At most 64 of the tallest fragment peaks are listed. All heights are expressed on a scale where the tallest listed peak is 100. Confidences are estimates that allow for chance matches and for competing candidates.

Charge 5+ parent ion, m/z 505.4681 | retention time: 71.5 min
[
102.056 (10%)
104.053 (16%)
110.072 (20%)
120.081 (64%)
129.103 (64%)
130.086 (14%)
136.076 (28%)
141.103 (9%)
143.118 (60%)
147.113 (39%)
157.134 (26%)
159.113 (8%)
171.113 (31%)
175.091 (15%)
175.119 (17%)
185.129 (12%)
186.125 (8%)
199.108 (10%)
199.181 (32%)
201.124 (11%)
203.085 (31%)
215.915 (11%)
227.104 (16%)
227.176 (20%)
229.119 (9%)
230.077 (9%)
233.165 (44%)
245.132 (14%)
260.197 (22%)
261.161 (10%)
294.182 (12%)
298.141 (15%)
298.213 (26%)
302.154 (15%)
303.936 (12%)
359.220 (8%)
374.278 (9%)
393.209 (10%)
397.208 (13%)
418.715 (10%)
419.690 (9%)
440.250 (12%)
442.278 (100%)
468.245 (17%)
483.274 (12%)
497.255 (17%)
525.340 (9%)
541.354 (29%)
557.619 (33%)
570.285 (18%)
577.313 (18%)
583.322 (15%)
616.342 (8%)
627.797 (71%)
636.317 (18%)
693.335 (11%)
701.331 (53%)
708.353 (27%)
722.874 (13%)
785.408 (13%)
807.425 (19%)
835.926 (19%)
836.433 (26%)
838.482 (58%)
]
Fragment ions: 147.113: y1, 374.278: y3, 722.874: y12(2+), 835.926: y14(2+), 557.619: y14(3+), 227.176: b2, 298.213: b3, 525.340: b5, 129.103: y1-18, 130.086: y1-17, 199.181: a2, 298.141: int. PEA, 102.056: Imm-E, 110.072: Imm-H, 120.081: Imm-F, 836.433: y14(2+) 13C
ID: IIAINVNDPEAEKFHDIDDVKK
Estimated confidence: very likely
Elemental formula: C112H179N29O37
Calculated monoisotopic mass: 2522.3017 Da
Explained intensity: 29%
Bonds covered: 7 of 21
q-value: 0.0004
From protein: Inorganic pyrophosphatase 2, mitochondrial (Ppa2, Q91VM9)
Taxon: Mus musculus
Residues the ladder does not order: I4-N5, V6-D8, P9-E10, A11-D19, V20-K21

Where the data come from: The specimen is from Mus musculus. The peptides come from proteins digested with trypsin. The spectra come from Q Exactive HF-X, and fragmentation was by HCD.